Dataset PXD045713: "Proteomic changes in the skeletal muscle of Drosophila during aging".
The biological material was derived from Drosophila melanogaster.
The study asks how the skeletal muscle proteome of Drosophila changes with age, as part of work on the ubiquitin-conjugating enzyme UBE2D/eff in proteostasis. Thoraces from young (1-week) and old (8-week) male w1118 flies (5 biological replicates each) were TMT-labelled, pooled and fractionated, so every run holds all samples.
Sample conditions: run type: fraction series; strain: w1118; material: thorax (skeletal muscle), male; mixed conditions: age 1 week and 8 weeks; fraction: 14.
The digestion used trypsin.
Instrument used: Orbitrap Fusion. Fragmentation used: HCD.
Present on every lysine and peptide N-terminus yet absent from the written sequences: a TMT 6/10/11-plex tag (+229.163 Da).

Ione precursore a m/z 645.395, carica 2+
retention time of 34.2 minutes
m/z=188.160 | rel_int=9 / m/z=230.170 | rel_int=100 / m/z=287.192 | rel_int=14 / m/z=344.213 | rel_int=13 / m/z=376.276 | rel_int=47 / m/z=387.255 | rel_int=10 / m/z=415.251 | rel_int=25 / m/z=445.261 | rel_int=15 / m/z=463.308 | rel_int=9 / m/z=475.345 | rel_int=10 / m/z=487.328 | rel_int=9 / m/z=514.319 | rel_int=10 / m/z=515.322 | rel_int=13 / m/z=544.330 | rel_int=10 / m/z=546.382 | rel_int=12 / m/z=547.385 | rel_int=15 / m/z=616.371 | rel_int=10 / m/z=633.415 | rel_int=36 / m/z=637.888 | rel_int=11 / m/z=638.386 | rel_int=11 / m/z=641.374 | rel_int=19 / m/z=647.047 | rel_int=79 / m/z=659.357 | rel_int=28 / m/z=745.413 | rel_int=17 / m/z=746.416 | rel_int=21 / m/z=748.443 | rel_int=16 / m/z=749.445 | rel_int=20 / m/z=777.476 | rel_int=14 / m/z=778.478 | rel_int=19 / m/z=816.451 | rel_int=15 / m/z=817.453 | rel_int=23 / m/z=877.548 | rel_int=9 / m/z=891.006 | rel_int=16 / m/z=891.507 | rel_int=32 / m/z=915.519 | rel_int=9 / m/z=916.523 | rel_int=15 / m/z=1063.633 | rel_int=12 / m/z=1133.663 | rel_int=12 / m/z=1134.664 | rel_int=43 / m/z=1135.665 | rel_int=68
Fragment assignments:
y1 +K	376.28
y2 +V	475.35
y3 +A	546.38
b1 +G	287.19
b2 +Q	415.25
b3 +V	514.32
a2	387.26
whole tag	230.17
Best match: GQVTEAVK, 90%
Modifications: only the fixed ones; Molecular formula: C51[13C]8H102N12[15N]2O17; Protein match: Aldo-keto reductase 1B (Ar1, M9PF61); Neutral mass: 1288.775 Da; Order taken from the database: T4-E5